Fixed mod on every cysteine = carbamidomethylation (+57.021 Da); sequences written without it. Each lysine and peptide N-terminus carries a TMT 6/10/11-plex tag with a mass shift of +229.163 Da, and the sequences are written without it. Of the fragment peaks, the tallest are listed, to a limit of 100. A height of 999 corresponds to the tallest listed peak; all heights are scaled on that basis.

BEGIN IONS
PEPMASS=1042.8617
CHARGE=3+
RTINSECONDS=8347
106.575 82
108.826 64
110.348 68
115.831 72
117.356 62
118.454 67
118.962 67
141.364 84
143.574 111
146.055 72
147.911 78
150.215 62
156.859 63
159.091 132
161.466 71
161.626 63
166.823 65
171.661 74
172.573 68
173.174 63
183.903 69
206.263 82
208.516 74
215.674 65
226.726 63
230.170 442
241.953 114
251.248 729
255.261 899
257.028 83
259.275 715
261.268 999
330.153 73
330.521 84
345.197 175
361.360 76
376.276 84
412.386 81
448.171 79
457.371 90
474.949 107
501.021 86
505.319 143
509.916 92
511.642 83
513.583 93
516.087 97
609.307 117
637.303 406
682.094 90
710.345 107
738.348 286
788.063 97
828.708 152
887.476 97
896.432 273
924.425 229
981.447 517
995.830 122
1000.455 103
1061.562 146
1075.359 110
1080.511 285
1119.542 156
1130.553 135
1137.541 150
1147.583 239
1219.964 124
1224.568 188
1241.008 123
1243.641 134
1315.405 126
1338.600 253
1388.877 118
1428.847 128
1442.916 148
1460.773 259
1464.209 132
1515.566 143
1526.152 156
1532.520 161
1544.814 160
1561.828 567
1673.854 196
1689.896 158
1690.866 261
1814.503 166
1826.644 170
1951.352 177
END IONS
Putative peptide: DYETWGVGSNVQTSLINENREEK
Confidence: 99%
Modified residues: only the fixed ones
Theoretical neutral mass: 3125.5671 Da
Intensity explained: 37%
Bond coverage: 15 of 22
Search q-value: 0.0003
Protein match: Neurofilament medium polypeptide (Neurofilament 3) (MGAL_10B066059, A0A8B6BJC2)
Taxon: Mytilus galloprovincialis
Precursor neutral mass: 3125.563 Da
Stretches of unproven order: Y2-E3, S14-I16, N17-E21
Fragment assignments:
m/z 159.091: Imm-W
m/z 230.170: cleaved tag
m/z 345.197: b1
m/z 376.276: y1
m/z 505.319: y2
m/z 609.307: a3
m/z 637.303: b3
m/z 738.348: b4
m/z 887.476: y5-NH3
m/z 896.432: a5
m/z 924.425: b5
m/z 981.447: b6
m/z 1080.511: b7
m/z 1119.542: b8-H2O
m/z 1130.553: y7-NH3
m/z 1137.541: b8
m/z 1147.583: y7
m/z 1224.568: b9
m/z 1243.641: y8-NH3
m/z 1338.600: b10
m/z 1460.773: y10
m/z 1544.814: y11-NH3
m/z 1561.828: y11
m/z 1689.896: y12

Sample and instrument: The sample was taken from Mytilus galloprovincialis. Conditions of this sample: run type: fraction series; material: gills; mixed conditions: control, solvent control (acetone) and TDCPP 10 µg/L at 7 and 28 days; extract: high pH reversed-phase peptide fraction; fraction: fraction 4. Digest: trypsin. Instrument used: LTQ Orbitrap Elite.